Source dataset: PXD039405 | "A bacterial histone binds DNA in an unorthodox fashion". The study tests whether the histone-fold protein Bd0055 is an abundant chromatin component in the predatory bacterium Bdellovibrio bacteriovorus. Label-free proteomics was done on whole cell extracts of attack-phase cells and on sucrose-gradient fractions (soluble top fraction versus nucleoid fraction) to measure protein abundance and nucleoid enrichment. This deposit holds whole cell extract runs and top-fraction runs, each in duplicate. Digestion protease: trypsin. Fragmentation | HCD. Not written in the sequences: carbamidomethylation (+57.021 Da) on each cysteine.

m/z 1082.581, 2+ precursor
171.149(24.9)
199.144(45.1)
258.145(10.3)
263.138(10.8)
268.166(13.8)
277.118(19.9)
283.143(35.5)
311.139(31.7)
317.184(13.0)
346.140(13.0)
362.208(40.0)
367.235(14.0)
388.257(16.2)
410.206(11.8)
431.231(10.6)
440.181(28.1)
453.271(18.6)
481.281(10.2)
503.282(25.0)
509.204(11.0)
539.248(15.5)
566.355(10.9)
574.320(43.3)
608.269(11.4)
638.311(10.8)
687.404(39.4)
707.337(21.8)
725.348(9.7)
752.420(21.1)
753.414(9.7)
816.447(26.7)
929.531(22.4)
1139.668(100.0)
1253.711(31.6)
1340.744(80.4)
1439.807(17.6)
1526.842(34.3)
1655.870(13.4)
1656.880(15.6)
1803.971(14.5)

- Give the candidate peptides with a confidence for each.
  VVYFESVSNPILEIADLQK (99%)

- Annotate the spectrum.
  171.149 a2; 199.144 b2; 258.145 y2-NH3; 263.138 VY internal; 277.118 FE internal; 283.143 YF-CO internal; 311.139 YF internal; 362.208 b3; 388.257 y3; 410.206 VYF internal; 440.181 YFE internal; 453.271 PILE internal; 503.282 y4; 539.248 VYFE internal; 566.355 PILEI internal; 574.320 y5; 687.404 y6; 707.337 b6-H2O; 725.348 b6; 816.447 y7; 929.531 y8; 1139.668 y10; 1253.711 y11; 1340.744 y12; 1439.807 y13; 1526.842 y14

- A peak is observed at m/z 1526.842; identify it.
  Ion y14 is the peak at m/z 1526.842: the last 14 residues (SVSNPILEIADLQK), charge 1+.

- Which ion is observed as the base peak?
  The ion y10 accounts for m/z 1139.668: the last 10 residues (PILEIADLQK), charge 1+.

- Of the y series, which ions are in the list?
  y3, y4, y5, y6, y7, y8, y10, y11, y12, y13 and y14.